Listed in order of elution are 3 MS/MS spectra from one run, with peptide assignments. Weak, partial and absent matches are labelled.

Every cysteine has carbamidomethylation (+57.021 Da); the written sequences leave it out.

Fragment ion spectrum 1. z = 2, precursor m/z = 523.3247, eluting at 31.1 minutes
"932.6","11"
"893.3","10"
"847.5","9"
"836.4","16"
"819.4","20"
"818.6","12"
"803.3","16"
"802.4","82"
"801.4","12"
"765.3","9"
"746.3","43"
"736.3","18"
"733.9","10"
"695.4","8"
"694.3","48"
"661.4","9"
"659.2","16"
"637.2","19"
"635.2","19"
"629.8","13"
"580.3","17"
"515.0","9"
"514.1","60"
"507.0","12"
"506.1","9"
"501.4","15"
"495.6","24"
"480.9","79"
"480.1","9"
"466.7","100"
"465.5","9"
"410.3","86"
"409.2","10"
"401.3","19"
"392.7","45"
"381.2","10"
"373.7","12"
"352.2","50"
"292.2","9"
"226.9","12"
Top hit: no reliable match
Observed mass: 1044.635 Da

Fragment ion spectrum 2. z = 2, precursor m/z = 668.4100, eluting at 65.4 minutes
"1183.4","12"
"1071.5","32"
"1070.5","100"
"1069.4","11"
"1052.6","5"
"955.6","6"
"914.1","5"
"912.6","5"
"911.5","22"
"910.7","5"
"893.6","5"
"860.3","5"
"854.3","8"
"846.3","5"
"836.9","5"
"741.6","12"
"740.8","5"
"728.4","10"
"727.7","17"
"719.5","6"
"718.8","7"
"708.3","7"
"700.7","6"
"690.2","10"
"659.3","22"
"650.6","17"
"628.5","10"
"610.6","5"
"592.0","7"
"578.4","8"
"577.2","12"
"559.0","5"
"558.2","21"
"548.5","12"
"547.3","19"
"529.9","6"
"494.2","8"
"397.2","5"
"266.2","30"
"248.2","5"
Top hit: unassigned
Observed mass: 1334.805 Da

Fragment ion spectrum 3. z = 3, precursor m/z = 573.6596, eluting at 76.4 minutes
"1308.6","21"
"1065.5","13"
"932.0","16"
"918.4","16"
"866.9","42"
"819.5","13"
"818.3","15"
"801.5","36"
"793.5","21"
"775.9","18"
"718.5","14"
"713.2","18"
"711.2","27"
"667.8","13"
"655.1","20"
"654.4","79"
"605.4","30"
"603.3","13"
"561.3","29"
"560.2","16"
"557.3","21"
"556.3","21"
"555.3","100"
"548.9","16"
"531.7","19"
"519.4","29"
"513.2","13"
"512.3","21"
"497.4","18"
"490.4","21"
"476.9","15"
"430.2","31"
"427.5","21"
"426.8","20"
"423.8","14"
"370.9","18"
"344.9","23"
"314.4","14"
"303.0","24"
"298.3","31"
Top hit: no confident match
Observed mass: 1717.957 Da

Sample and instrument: Source species: Homo sapiens. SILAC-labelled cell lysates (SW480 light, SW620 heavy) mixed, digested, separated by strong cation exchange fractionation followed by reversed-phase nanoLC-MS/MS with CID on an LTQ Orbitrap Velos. Experimental condition: material: cultured cells; health: colorectal cancer; mixed cell lines: SW480 (non-metastatic) and SW620 (metastatic). Proteins were digested with trypsin. The mass spectrometer was LTQ Orbitrap Velos. MS2 resolution: low (0.5 m/z tolerance).